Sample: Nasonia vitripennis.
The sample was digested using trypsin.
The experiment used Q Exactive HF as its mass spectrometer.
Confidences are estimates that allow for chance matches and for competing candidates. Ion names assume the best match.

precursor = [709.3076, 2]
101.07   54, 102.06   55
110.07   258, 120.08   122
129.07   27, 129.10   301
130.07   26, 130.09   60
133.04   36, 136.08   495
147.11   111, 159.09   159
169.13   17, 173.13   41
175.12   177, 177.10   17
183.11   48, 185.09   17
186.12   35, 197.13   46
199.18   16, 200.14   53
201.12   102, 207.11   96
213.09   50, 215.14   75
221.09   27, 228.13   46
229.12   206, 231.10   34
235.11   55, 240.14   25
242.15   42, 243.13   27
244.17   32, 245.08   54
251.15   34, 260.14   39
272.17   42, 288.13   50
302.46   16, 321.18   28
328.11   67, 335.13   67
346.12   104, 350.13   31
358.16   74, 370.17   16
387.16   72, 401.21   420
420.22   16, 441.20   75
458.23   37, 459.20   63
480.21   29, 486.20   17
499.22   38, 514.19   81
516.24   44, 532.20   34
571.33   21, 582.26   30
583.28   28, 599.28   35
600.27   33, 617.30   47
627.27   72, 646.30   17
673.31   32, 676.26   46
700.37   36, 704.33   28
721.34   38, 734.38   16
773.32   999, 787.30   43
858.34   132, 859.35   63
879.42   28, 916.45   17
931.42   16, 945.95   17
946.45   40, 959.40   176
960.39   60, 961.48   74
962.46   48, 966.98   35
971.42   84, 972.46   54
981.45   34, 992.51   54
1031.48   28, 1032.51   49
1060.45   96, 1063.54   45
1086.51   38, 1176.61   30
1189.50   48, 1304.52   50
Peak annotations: 773.32 = y6 | 401.21 = y3 | 229.12 = b2 | 175.12 = y1 | 959.40 = y7 | 159.09 = imm. W | 346.12 = DET internal | 201.12 = a2 | 1060.45 = y8 | 441.20 = b4-H2O | 358.16 = b3 | 627.27 = b5-H2O | 387.16 = y6++ | 328.11 = DET-H2O internal | 459.20 = b4 | 102.06 = imm. E | 1304.52 = y10 | 1189.50 = y9 | 516.24 = y4 | 499.22 = y4-NH3 | 133.04 = imm. C(cam) | 532.20 = DETW internal | 480.21 = y7++
Top hit: IDETWPC(cam)DPER
Probability: 99%
Calculated mass: 1416.5980 Da
Precursor error: +1.9 ppm
Matched intensity: 43%
Bonds covered: 8 of 10
Residues the ladder does not order: P6-C7, P9-E10
Likely interfering peptide: YADYSLDHQANLYLHSSK, 3+, precursor 709.01. Ions: 147.11 = y1 | 235.11 = b2 | 321.18 = y3 | 350.13 = b3 | 458.23 = y4 | 734.38 = y6